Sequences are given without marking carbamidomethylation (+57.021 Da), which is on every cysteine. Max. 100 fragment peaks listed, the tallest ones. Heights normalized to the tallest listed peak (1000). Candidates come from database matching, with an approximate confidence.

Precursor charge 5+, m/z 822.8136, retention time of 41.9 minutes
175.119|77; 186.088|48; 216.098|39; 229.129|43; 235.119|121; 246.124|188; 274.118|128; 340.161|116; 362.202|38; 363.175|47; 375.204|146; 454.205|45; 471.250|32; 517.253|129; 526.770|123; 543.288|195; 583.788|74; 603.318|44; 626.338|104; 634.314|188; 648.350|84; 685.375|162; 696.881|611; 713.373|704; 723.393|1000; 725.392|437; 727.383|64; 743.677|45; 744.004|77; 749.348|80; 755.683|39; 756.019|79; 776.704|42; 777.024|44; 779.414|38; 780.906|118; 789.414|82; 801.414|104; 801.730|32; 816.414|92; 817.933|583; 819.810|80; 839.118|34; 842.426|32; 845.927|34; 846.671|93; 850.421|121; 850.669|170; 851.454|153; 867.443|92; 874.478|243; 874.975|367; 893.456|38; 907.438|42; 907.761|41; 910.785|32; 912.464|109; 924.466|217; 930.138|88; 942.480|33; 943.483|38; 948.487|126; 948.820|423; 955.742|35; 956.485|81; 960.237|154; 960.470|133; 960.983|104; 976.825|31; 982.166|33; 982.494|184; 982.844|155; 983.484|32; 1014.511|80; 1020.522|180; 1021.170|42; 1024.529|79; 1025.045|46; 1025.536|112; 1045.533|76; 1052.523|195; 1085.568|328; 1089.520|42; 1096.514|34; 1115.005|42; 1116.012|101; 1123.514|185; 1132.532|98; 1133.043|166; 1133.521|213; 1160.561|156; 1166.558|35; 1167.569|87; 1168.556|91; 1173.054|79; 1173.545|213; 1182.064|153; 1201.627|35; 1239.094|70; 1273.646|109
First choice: SWSRPVPGGQNTGGSQLHSENSVIGQGPPLPHQPPPAWR
Chance of being right: 0.99
Formula: C181H273N57O54
Calculated monoisotopic mass: 4109.0368 Da
Explained intensity: 64%
Bond coverage: 21 of 38
Protein match: SH2 domain-containing protein 2A (SH2D2A, Q9NP31)
Protein positions: 325-363
Taxon: Homo sapiens
Neutral mass: 4109.032 Da
Residues the ladder does not order: S1-W2, S3-R4, P5-V6, P7-G8, G13-E20, N21-S22, P29-L30, P31-H32, P35-W38
Matched peaks:
175.119  y1
186.088  internal-GQ
216.098  internal-NT
235.119  internal-PH
246.124  a2
274.118  b2
340.161  internal-PGGQ
362.202  y6^2
363.175  internal-PHQ
454.205  internal-PGGQN
517.253  b4
526.770  b10^2
543.288  y9^2
583.788  b11^2
626.338  y5
634.314  b12^2
648.350  y11^2
685.375  a6
696.881  y12^2
713.373  b6
723.393  y6
725.392  y13^2
780.906  y14-NH3^2
789.414  y14^2
817.933  y15^2
850.421  b8-NH3
851.454  y7
867.443  b8
874.478  y16^2
874.975  y16^2 M+1
907.438  b9-NH3
924.466  b9
948.487  y27^3
982.166  y28^3
1024.529  y19^2
1052.523  b10
1085.568  y9
1123.514  b22-H2O^2
1132.532  b22^2
1133.043  b22^2 M+1
1166.558  b11
1173.054  b23-H2O^2
1173.545  b23-NH3^2
1182.064  b23^2

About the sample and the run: This sample is of Homo sapiens origin. The protease used was trypsin. How were the ions fragmented? By HCD.